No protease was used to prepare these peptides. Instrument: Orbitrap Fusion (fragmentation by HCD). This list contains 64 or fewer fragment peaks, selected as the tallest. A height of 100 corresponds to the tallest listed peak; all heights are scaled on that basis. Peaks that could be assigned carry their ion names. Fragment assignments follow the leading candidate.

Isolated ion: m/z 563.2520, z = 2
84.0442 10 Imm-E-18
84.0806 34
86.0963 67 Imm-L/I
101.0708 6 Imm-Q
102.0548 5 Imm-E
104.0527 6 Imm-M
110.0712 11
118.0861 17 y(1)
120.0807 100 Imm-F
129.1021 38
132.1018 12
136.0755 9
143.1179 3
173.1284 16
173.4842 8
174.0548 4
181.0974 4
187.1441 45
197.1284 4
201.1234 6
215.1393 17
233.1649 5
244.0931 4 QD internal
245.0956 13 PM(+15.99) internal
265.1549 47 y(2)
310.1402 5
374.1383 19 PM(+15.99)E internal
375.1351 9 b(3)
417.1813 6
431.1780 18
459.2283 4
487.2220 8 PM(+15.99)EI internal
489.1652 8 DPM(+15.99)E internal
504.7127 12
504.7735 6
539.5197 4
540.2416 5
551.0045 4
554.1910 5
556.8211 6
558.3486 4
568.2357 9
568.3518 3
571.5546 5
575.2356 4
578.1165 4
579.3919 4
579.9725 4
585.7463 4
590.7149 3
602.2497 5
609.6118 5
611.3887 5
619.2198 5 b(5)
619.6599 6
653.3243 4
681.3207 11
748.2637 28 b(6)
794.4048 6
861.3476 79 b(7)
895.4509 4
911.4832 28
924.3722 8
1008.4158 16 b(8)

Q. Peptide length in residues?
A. Length: 9 residues.

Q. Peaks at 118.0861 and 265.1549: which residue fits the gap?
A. Difference 147.0688, in line with phenylalanine (F) (residue mass 147.0684).

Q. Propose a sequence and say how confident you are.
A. MQDPM(+15.99)EIFV (confidence 0.95)

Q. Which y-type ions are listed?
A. y1 and y2.